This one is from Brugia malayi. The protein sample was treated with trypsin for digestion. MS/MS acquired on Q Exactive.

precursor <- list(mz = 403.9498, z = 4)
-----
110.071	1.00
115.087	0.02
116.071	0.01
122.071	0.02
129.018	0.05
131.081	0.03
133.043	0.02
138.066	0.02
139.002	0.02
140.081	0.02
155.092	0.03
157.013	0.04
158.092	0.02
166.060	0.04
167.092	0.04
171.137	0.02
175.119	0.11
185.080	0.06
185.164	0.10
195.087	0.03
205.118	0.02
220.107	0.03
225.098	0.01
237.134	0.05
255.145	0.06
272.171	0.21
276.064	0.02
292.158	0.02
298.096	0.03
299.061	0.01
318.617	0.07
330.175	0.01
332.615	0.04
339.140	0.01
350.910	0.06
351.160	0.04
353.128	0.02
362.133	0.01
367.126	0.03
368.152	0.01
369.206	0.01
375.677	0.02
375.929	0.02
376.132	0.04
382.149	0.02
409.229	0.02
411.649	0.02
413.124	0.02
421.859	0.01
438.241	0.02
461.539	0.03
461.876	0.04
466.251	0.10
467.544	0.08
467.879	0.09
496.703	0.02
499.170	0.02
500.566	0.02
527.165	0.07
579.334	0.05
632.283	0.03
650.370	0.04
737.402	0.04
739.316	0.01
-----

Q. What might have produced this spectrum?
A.
1) IVHC(cam)DGGHSALGHPR, confident

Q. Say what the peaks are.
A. 110.071 is immonium H; 133.043 is immonium C(cam); 158.092 is y1-NH3; 167.092 is internal GH-CO; 175.119 is y1; 185.164 is a2; 195.087 is internal GH; 205.118 is y3++; 225.098 is internal HS; 237.134 is internal VH; 255.145 is y2-NH3; 272.171 is y2; 276.064 is internal C(cam)D; 292.158 is y8+++; 298.096 is internal HC(cam); 330.175 is y10+++; 339.140 is internal GGHS; 350.910 is y13++++; 351.160 is y13++++ 13C; 369.206 is y7++; 375.677 is y14++++; 375.929 is y14++++ 13C; 409.229 is y3; 413.124 is internal HC(cam)D; 421.859 is y12+++; 466.251 is y4; 467.544 is y13+++; 467.879 is y13+++ 13C; 500.566 is y14+++; 579.334 is y5; 632.283 is y12++; 650.370 is y6; 737.402 is y7; 739.316 is b7